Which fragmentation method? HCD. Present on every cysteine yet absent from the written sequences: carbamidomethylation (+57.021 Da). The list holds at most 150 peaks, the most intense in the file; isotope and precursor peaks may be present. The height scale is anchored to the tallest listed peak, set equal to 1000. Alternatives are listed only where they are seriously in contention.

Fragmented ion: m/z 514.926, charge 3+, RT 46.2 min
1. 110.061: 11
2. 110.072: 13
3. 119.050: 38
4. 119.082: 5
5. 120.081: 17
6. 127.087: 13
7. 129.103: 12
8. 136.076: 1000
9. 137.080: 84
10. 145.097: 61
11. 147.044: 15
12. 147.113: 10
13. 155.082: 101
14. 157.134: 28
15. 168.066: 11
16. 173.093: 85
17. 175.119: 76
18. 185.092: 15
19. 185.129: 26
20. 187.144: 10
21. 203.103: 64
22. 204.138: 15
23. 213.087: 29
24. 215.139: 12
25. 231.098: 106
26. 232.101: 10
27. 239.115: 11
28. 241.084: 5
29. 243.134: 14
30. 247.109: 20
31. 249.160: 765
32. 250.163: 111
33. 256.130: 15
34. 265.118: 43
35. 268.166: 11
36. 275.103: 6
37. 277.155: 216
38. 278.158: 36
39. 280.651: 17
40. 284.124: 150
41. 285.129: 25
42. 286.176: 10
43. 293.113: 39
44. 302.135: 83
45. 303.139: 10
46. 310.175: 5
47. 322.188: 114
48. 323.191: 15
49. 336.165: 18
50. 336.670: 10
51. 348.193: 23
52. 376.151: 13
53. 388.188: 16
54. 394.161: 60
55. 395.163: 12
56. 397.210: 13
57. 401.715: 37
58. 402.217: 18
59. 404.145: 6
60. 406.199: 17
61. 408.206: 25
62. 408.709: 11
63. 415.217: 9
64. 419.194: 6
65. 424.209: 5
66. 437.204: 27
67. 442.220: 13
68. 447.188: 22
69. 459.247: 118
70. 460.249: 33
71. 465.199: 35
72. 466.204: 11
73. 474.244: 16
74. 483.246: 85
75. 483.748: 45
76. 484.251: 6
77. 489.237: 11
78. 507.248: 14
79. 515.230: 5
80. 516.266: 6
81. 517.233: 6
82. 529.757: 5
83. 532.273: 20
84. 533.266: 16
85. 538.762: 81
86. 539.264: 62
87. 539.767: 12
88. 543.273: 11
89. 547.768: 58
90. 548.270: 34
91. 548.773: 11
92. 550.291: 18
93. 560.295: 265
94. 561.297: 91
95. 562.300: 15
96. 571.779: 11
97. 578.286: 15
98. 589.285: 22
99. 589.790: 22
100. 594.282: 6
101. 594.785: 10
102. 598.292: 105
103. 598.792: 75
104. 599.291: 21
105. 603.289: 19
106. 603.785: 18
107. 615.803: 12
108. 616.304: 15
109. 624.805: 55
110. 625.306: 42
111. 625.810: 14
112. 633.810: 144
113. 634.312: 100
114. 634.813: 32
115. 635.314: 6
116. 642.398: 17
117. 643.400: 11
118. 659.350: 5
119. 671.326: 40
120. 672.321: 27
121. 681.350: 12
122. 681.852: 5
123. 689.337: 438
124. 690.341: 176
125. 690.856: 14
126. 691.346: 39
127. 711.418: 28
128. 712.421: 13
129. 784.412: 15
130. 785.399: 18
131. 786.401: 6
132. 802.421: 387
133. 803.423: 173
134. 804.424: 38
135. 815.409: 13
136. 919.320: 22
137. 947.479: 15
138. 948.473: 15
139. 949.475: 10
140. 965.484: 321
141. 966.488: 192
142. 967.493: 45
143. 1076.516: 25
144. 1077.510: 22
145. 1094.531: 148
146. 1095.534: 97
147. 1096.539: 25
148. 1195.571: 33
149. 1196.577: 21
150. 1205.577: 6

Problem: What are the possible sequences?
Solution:
1. YLATEYLETHFR (high, 99%)

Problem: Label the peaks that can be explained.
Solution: 136.076 Imm-Y | 249.160 a2 | 689.337 y5 | 802.421 y6 | 965.484 y7 | 560.295 y4 | 277.155 b2 | 966.488 y7 M+1 | 690.341 y5 M+1 | 803.423 y6 M+1 | 284.124 ATE-H2O internal | 1094.531 y8 | 633.810 y10++ | 459.247 y3 | 322.188 y2 | 250.163 a2 M+1 | 231.098 TE internal | 598.292 y9++ | 155.082 AT-H2O internal | 634.312 y10++ M+1 | 1095.534 y8 M+1 | 561.297 y4 M+1 | 173.093 AT internal | 483.246 y7++ | 137.080 Imm-Y M+1 | 302.135 ATE internal | 538.762 y8-H2O++ | 175.119 y1 | 598.792 y9++ M+1 | 203.103 TE-CO internal | 539.264 y8-H2O++ M+1 | 145.097 AT-CO internal | 394.161 TEY internal | 547.768 y8++ | 624.805 y10-H2O++ | 483.748 y7++ M+1 | 967.493 y7 M+2 | 265.118 EY-CO internal | 625.306 y10-H2O++ M+1 | 671.326 y5-H2O | 691.346 y5 M+2 | 293.113 EY internal | 804.424 y6 M+2 | 401.715 y6++ | 278.158 b2 M+1 | 465.199 ATEY internal | 548.270 y8++ M+1 | 1195.571 y9 | 460.249 y3 M+1 | 634.813 y10++ M+2 | 213.087 TE-H2O internal | 157.134 LA-CO internal | 185.129 LA internal | 1096.539 y8 M+2 | 1076.516 y8-H2O | 285.129 ATE-H2O internal M+1 | 348.193 b3 | 1077.510 y8-H2O M+1 | 589.790 y9-H2O++ M+1 | 589.285 y9-H2O++ | 599.291 y9++ M+2 | 1196.577 y9 M+1 | 785.399 y6-NH3 | 550.291 a5 | 336.165 y5-H2O++ | 402.217 y6++ M+1 | 120.081 Imm-F | 406.199 EYL internal | 280.651 y4++ | 388.188 EYL-H2O internal | 474.244 y7-H2O++ | 947.479 y7-H2O | 784.412 y6-H2O | 562.300 y4 M+2 | 578.286 b5 | 323.191 y2 M+1 | 507.248 TEYL internal | 243.134 LE internal | 625.810 y10-H2O++ M+2 | 110.072 Imm-H | 376.151 TEY-H2O internal | 442.220 y3-NH3 | 681.350 y11-H2O++ | 539.767 y8-H2O++ M+2 | 395.163 TEY internal M+1 | 215.139 LE-CO internal | 268.166 LAT-H2O internal | 543.273 y4-NH3 | 239.115 TH internal | 548.773 y8++ M+2 | 466.204 ATEY internal M+1 | 336.670 y5-H2O++ M+1 | 286.176 LAT internal | 303.139 ATE internal M+1 | 232.101 TE internal M+1 | 415.217 LATE internal | 275.103 EY-H2O internal | 635.314 y10++ M+3 | 786.401 y6-NH3 M+1 | 484.251 y7++ M+2 | 681.852 y11-H2O++ M+1

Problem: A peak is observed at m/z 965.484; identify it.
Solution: The peak at m/z 965.484 is assigned to y7, which represents the last 7 residues (YLETHFR), charge 1+.

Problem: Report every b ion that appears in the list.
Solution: b2, b3 and b5.